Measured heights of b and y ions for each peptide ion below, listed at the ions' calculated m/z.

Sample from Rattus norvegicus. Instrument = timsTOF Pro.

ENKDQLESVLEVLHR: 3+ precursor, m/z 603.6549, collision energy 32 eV
(1384.70, 39) (b12+)
(1285.63, 47) (b11+)
(1156.58, 60) (b10+)
(1081.60, 6) (y9+)
(1043.50, 30) (b9+)
(952.56, 17) (y8+)
(944.43, 6) (b8+)
(865.53, 42) (y7+)
(783.44, 54) (y13++)
(766.46, 100) (y6+)
(728.36, 17) (b6+)
(719.39, 52) (y12++)
(653.37, 58) (y5+)
(643.32, 55) (b11++)
(615.27, 28) (b5+)
(597.85, 38) (y10++)
(541.30, 57) (y9++)
(524.33, 51) (y4+)
(522.25, 49) (b9++)
(487.21, 53) (b4+)
(433.27, 28) (y7++)
(425.26, 47) (y3+)
(383.73, 74) (y6++)
(312.18, 69) (y2+)
(262.67, 58) (y4++)

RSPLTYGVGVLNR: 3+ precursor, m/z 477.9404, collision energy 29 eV
(931.50, 22) (b9+)
(877.49, 17) (y8+)
(874.48, 9) (b8+)
(775.41, 27) (b7+)
(718.39, 30) (b6+)
(714.43, 37) (y7+)
(657.40, 19) (y6+)
(558.34, 100) (y5+)
(555.32, 33) (b5+)
(501.31, 33) (y4+)
(454.28, 45) (b4+)
(402.25, 24) (y3+)
(388.21, 33) (b7++)
(244.14, 28) (b2+)

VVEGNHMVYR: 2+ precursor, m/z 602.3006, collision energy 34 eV
(1005.46, 67) (y8+)
(876.41, 63) (y7+)
(819.39, 54) (y6+)
(767.35, 14) (b7+)
(705.35, 82) (y5+)
(568.29, 100) (y4+)

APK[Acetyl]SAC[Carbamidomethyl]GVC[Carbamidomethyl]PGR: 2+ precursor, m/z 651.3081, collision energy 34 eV
(1133.52, 31) (y10+)
(1127.50, 57) (b11+)
(973.42, 36) (b9+)
(963.41, 47) (y9+)
(876.38, 38) (y8+)
(813.39, 23) (b8+)
(805.34, 100) (y7+)
(657.30, 34) (b6+)
(645.31, 29) (y6+)
(588.29, 35) (y5+)
(497.27, 35) (b5+)
(489.22, 51) (y4+)
(426.23, 26) (b4+)
(339.20, 60) (b3+)
(329.19, 19) (y3+)

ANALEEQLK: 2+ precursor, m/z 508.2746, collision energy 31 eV
(830.46, 38) (y7+)
(759.42, 35) (y6+)
(646.34, 100) (y5+)
(517.30, 35) (y4+)
(388.26, 63) (y3+)
(260.20, 56) (y2+)
(257.12, 74) (b3+)

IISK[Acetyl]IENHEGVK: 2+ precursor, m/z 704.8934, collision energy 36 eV
(1295.70, 26) (y11+)
(1262.67, 23) (b11+)
(1182.61, 57) (y10+)
(1163.61, 27) (b10+)
(1106.58, 24) (b9+)
(1095.58, 34) (y9+)
(977.54, 36) (b8+)
(925.47, 100) (y8+)
(840.48, 21) (b7+)
(812.39, 90) (y7+)
(726.44, 10) (b6+)
(683.35, 46) (y6+)
(597.40, 32) (b5+)
(569.30, 39) (y5+)
(484.31, 32) (b4+)
(432.25, 85) (y4+)
(314.21, 48) (b3+)
(303.20, 17) (y3+)
(227.18, 5) (b2+)

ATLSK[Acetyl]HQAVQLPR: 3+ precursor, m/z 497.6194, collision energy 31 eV
(948.54, 73) (y8+)
(879.47, 31) (b8+)
(811.48, 76) (y7+)
(808.43, 45) (b7+)
(710.41, 69) (y12++)
(683.42, 33) (y6+)
(680.37, 14) (b6+)
(659.88, 58) (y11++)
(612.38, 100) (y5+)
(603.34, 56) (y10++)
(559.83, 55) (y9++)
(513.31, 78) (y4+)
(474.77, 88) (y8++)
(440.24, 65) (b8++)
(404.72, 71) (b7++)
(385.26, 31) (y3+)
(272.17, 63) (y2+)

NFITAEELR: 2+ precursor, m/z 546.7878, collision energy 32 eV
(978.53, 4) (y8+)
(831.46, 41) (y7+)
(805.37, 1) (b7+)
(718.37, 100) (y6+)
(676.33, 1) (b6+)
(617.33, 26) (y5+)
(547.29, 5) (b5+)
(546.29, 18) (y4+)
(476.25, 4) (b4+)
(417.25, 8) (y3+)
(375.20, 9) (b3+)
(288.20, 7) (y2+)
(262.12, 11) (b2+)

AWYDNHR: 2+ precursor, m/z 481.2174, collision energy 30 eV
(890.39, 29) (y6+)
(704.31, 100) (y5+)
(650.26, 21) (b5+)
(541.25, 56) (y4+)
(426.22, 39) (y3+)
(312.18, 14) (y2+)
(258.12, 22) (b2+)

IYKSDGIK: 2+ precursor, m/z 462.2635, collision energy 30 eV
(810.44, 88) (y7+)
(777.41, 4) (b7+)
(664.33, 12) (b6+)
(647.37, 100) (y6+)
(607.31, 3) (b5+)
(519.28, 58) (y5+)
(492.28, 3) (b4+)
(432.25, 7) (y4+)
(405.25, 3) (b3+)
(317.22, 16) (y3+)
(277.15, 4) (b2+)
(260.20, 4) (y2+)

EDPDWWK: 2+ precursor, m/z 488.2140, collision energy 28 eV
(846.38, 84) (y6+)
(731.35, 100) (y5+)
(634.30, 95) (y4+)
(519.27, 94) (y3+)
(342.13, 57) (b3+)
(333.19, 43) (y2+)

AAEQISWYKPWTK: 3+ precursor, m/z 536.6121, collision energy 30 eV
(1095.56, 51) (y8+)
(1008.53, 48) (y7+)
(822.45, 21) (y6+)
(733.38, 54) (y11++)
(668.86, 8) (y10++)
(659.39, 67) (y5+)
(548.28, 100) (y8++)
(531.29, 75) (y4+)

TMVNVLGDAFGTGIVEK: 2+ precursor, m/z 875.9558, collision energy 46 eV
(1518.82, 25) (y15+)
(1419.75, 8) (y14+)
(1376.69, 17) (b14+)
(1305.70, 7) (y13+)
(1206.64, 40) (y12+)
(1206.58, 20) (b12+)
(1093.55, 49) (y11+)
(1036.53, 32) (y10+)
(921.50, 28) (y9+)
(901.44, 20) (b9+)
(850.47, 78) (y8+)
(830.41, 48) (b8+)
(715.38, 40) (b7+)
(703.40, 63) (y7+)
(658.36, 34) (b6+)
(646.38, 34) (y6+)
(545.33, 45) (y5+)
(545.28, 84) (b5+)
(488.31, 28) (y4+)
(446.21, 100) (b4+)
(375.22, 16) (y3+)
(332.16, 30) (b3+)
(233.10, 38) (b2+)